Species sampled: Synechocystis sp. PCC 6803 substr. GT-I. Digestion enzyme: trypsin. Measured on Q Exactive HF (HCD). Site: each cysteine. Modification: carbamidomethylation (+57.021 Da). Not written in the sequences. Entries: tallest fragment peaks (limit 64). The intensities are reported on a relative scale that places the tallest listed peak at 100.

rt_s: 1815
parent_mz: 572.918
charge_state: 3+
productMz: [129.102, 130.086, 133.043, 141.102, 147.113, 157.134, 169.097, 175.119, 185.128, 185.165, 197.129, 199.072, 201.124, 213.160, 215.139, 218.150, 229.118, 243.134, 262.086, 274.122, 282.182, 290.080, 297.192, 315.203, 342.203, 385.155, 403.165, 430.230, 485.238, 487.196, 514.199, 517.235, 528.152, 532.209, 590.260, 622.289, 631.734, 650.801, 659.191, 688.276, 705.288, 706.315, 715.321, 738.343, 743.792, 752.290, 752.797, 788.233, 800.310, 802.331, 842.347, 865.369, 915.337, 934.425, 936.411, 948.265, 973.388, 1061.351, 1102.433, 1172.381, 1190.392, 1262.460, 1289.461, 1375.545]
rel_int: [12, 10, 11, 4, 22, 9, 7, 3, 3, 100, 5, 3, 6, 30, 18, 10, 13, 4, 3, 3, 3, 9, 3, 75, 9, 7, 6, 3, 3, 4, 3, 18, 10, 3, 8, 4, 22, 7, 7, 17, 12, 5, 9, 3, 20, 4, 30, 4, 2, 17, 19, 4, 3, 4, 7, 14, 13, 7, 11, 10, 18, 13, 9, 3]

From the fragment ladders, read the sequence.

Precursor at m/z 572.918 and 3+, hence neutral mass 1715.732 Da.

y series, reading in from the C-terminus, initial value water plus a proton (19.018):
y1 147.113: +128.095 = K
y2 218.150: +71.037 = A
y3 315.203: +97.053 = P
y4 430.230: +115.027 = D
y5 590.260: +160.030 = C(+57.02)
y6 705.288: +115.028 = D
y7 842.347: +137.059 = H
y8 973.388: +131.041 = M
y9 1102.433: +129.045 = E
y10 1262.460: +160.027 = C(+57.02)
y11 1375.545: +113.085 = L/I
From the last y ion up to MH+: 341.19 = a stretch that the mass alone does not identify

b series read N-terminus first; origin at a proton (1.007):
b2 213.160: +212.153 = tentatively L/I + V, order unknown
b3 342.203: +129.043 = E

These singly charged ions give only part of the sequence: <212.153>ELCEMHDCDPAK. L = Leu or Ile.

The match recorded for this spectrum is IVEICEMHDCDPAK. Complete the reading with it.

212.153 = IV (calculated 212.152)
Calculated mass 1715.732 Da; observed 1715.732 Da.

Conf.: 99%
Identified fragments: y1-H2O at 129.102, y1-NH3 at 130.086, imm C(cam) at 133.043, int(PA-CO) at 141.102, y1 at 147.113, int(PA) at 169.097, a2 at 185.165, y2-NH3 at 201.124, b2 at 213.160, int(EI-CO) at 215.139, y2 at 218.150, int(VE) at 229.118, int(EI) at 243.134, int(CE-CO) at 262.086, int(IC) at 274.122, int(CE) at 290.080, y3-H2O at 297.192, y3 at 315.203, b3 at 342.203, int(EIC-H2O) at 385.155, int(EIC) at 403.165, y4 at 430.230, y8^2+ at 487.196, int(HDCD) at 528.152, int(EICE) at 532.209, y5 at 590.260, y10^2+ at 631.734, y11^2+ at 688.276, y6 at 705.288, y12-H2O^2+ at 743.792, y12^2+ at 752.797, y13^2+ at 802.331, y7 at 842.347, y8 at 973.388, y9 at 1102.433, y10 at 1262.460, y11 at 1375.545